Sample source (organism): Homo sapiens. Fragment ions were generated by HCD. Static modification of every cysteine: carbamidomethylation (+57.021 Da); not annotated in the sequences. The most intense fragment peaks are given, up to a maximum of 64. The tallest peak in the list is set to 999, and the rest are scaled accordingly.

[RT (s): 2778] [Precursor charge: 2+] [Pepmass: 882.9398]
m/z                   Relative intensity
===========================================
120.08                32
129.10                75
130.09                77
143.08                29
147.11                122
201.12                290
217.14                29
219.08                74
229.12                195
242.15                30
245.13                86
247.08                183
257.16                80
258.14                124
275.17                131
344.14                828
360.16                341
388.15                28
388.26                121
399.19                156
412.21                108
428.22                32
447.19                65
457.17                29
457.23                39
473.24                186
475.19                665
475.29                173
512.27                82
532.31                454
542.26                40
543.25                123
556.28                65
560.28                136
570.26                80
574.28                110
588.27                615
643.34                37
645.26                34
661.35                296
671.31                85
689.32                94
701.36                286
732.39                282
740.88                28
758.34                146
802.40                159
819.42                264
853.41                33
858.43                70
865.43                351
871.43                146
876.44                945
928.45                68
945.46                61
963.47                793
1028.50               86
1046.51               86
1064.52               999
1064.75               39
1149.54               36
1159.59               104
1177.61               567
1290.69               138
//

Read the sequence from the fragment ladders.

The precursor is at m/z 882.9398, its charge is 2+, and its neutral mass is 1763.865 Da.

y series (read from the C-terminus; start 19.018, water plus a proton):
y1 147.11: +128.09 = K
y2 275.17: +128.06 = Q
y3 388.26: +113.09 = L/I
y4 475.29: +87.03 = S
y5 532.31: +57.02 = G
y6 661.35: +129.04 = E
y7 732.39: +71.04 = A
y8 819.42: +87.03 = S
y9 876.44: +57.02 = G
y10 963.47: +87.03 = S
y11 1064.52: +101.05 = T
y12 1177.61: +113.09 = L/I
y13 1290.69: +113.08 = L/I
From the final y ion to the whole peptide (MH+): 474.18 = a gap that this step does not resolve

With a proton (1.007) as the starting point, the b ladder from the N-terminus reads:
b2 229.12: +228.11 = a gap that could be D + L/I, or E + V, or M + P
b3 344.14: +115.02 = D
b4 475.19: +131.05 = M
b5 588.27: +113.08 = L/I
b6 701.36: +113.09 = L/I
b7 802.40: +101.04 = T

These steps get as far as [gap 228.11]DMLLTSGSAEGSLQK, leaving the gaps open. I and L are not distinguished.

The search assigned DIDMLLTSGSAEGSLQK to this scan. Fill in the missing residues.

- DI: calculated 228.111, observed 228.11
The whole peptide comes to 1763.861 Da, against 1763.865 measured.

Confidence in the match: 0.99
Identified fragments: 147.11 (y1+); 275.17 (y2+); 388.26 (y3+); 475.29 (y4+); 532.31 (y5+); 661.35 (y6+); 732.39 (y7+); 819.42 (y8+); 876.44 (y9+); 963.47 (y10+); 1064.52 (y11+); 1177.61 (y12+); 1290.69 (y13+); 229.12 (b2+); 344.14 (b3+); 475.19 (b4+); 588.27 (b5+); 701.36 (b6+); 802.40 (b7+); 129.10 (y1-H2O+); 130.09 (y1-NH3+); 257.16 (y2-H2O+); 258.14 (y2-NH3+); 643.34 (y6-H2O+); 858.43 (y9-H2O+); 945.46 (y10-H2O+); 1046.51 (y11-H2O+); 1159.59 (y12-H2O+); 457.17 (b4-H2O+); 570.26 (b5-H2O+); 928.45 (b9-H2O+); 201.12 (a2+); 447.19 (a4+); 560.28 (a5+); 217.14 (internal ML-CO); 219.08 (internal DM-CO); 242.15 (internal LQ); 245.13 (internal ML); 247.08 (internal DM); 360.16 (internal IDM); 473.24 (internal IDML)